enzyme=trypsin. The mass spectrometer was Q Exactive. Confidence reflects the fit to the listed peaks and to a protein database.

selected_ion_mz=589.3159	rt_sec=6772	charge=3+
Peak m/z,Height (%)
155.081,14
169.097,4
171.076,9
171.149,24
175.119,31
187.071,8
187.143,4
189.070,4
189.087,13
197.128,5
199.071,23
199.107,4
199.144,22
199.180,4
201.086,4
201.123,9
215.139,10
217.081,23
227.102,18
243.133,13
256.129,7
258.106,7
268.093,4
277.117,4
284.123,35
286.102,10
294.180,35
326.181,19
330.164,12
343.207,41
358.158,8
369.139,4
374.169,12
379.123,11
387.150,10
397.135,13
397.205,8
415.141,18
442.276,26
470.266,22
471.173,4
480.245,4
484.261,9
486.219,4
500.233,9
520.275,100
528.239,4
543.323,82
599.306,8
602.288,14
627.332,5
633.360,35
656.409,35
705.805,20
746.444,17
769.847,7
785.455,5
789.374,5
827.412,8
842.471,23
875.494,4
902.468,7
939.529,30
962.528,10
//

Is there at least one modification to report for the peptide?
No, none.

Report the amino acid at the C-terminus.
Arginine, written R.

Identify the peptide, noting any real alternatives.
VVLEDAAEPGEITVPAR
Posterior probability: 0.99

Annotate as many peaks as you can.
{"y1": 175.119, "y3": 343.207, "y4": 442.276, "y5": 543.323, "y6": 656.409, "y7": 785.455, "y8": 842.471, "y9": 939.529, "y9 2+": 470.266, "b2": 199.144, "b6": 627.332, "b8": 827.412, "y3-NH3": 326.181, "a2": 171.149, "int. DAA": 258.106, "int. EPG": 284.123, "int. LED": 358.158, "int. EDAA": 387.150, "int. PGEI": 397.205}

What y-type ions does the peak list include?
y1, y3, y4, y5, y6, y7, y8 and y9.